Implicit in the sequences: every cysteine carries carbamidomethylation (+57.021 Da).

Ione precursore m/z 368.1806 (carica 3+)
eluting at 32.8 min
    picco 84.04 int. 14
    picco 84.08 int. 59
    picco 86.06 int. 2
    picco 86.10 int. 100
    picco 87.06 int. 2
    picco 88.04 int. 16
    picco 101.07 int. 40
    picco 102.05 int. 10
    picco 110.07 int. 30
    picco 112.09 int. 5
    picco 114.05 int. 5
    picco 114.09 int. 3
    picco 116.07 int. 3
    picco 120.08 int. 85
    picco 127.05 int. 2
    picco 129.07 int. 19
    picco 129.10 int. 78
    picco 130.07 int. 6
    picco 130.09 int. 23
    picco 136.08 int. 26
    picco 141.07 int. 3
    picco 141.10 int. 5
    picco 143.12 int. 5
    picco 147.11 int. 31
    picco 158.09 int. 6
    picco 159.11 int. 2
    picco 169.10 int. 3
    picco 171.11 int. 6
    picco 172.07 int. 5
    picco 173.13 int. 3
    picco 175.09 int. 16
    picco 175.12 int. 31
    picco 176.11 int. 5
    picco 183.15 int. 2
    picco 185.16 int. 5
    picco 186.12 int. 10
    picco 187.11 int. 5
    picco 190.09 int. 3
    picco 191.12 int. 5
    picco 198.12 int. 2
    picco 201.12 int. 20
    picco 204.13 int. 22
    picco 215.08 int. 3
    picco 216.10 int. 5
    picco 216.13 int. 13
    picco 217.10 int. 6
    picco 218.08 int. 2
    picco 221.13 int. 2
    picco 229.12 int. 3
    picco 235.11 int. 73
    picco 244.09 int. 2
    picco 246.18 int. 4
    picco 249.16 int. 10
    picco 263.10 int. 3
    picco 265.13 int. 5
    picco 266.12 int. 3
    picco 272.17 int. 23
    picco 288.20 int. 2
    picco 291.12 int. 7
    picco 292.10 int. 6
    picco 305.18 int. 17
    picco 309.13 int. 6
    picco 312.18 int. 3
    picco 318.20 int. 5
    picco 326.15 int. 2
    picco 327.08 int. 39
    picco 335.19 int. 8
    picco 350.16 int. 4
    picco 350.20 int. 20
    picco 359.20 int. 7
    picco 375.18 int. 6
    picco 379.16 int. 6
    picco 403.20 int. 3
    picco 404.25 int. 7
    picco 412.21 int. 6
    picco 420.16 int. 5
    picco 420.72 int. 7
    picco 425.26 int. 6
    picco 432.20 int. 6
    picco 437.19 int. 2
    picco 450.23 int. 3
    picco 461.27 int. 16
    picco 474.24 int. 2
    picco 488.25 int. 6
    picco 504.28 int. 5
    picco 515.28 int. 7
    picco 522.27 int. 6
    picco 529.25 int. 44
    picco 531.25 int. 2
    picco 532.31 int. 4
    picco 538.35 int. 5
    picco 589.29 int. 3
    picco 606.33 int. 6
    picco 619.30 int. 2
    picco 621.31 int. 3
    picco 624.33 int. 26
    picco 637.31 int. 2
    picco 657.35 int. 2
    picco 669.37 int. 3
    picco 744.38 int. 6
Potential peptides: {"DFGNHQVTGK": "99%"}
Mods: none; Monoisotopic mass: 1101.5203 Da; Precursor mass error: -0.3 ppm; Bond coverage: 7 of 9; Protein match: RAB11-binding protein RELCH (Relch, Q148V7); Location: 310-319; Species: Mus musculus; Neutral mass: 1101.520 Da; Residues whose order the peaks leave open: D1-F2, G3-N4
Annotated peaks: 147.11 = y1+ | 204.13 = y2+ | 305.18 = y3+ | 404.25 = y4+ | 532.31 = y5+ | 669.37 = y6+ | 335.19 = y6++ | 420.72 = y8++ | 263.10 = b2+ | 129.10 = y1-H2O+ | 130.09 = y1-NH3+ | 186.12 = y2-H2O+ | 187.11 = y2-NH3+ | 515.28 = y5-NH3+ | 412.21 = y8-NH3++ | 88.04 = a1+ | 235.11 = a2+ | 309.13 = internal GNH | 437.19 = internal GNHQ | 84.04 = imm. Q-NH3 | 84.08 = imm. K-NH3 | 87.06 = imm. N | 101.07 = imm. Q | 110.07 = imm. H | 120.08 = imm. F

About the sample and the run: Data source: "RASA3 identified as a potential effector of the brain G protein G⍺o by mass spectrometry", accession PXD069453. Species: Mus musculus. The proteins had been digested by trypsin. Mass spectrometer: Q Exactive Plus.